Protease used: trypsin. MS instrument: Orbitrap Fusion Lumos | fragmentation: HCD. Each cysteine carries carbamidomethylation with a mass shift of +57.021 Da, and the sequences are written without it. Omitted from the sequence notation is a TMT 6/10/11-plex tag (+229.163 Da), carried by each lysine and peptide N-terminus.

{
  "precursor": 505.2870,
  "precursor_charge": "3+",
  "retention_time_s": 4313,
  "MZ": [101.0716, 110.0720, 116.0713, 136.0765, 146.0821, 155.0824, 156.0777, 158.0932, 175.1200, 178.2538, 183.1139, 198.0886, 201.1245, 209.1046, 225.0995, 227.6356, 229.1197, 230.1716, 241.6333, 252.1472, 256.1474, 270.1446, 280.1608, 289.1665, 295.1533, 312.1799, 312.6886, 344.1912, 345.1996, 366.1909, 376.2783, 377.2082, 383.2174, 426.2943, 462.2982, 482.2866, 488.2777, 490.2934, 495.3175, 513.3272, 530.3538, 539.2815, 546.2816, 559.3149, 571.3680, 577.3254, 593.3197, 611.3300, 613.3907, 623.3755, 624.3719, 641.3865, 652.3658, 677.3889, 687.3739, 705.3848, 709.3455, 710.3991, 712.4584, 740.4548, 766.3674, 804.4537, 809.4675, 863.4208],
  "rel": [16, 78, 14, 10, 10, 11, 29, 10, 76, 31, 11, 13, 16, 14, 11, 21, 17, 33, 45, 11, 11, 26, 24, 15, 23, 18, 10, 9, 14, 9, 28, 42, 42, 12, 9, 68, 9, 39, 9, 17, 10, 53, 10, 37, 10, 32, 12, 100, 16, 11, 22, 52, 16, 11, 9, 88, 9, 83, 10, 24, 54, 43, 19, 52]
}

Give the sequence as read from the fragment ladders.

A precursor at m/z 505.2870 with charge 3+ means a neutral mass of 1512.839 Da.

y ladder (C-terminus first), start = water + proton (19.018):
y1 175.1200: +156.1022 = R
y2 312.1799: +137.0599 = H
y3 383.2174: +71.0375 = A
y4 482.2866: +99.0692 = V
y5 611.3300: +129.0434 = E
y6 710.3991: +99.0691 = V
y7 809.4675: +99.0684 = V
Remainder from the last y ion to MH+: 704.38 = a gap (residues unknown)

b ions read from the N-terminal end; the starting point is a proton (1.007):
b1 377.2082: +376.2009 = M(+15.99) with the terminal +229.16
b2 490.2934: +113.0852 = L/I
b3 577.3254: +87.0320 = S
b4 705.3848: +128.0594 = Q
b5 804.4537: +99.0689 = V

Peptide: M[Oxidation]LSQVVEVAHR | calculated mass: 1512.829 Da. Note that the steps do not separate L from I.

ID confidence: 0.99
Identified fragments: 175.1200 y1 | 312.1799 y2 | 383.2174 y3 | 482.2866 y4 | 611.3300 y5 | 710.3991 y6 | 809.4675 y7 | 377.2082 b1 | 490.2934 b2 | 577.3254 b3 | 705.3848 b4 | 804.4537 b5 | 158.0932 y1-17 | 295.1533 y2-17 | 366.1909 y3-17 | 593.3197 y5-18 | 426.2943 b2-64 | 513.3272 b3-64 | 559.3149 b3-18 | 641.3865 b4-64 | 687.3739 b4-18 | 740.4548 b5-64 | 462.2982 a2 | 677.3889 a4 | 183.1139 internal LS-18 | 201.1245 internal LS | 209.1046 internal AH | 229.1197 internal VE | 101.0716 imm. Q | 110.0720 imm. H | 230.1716 whole tag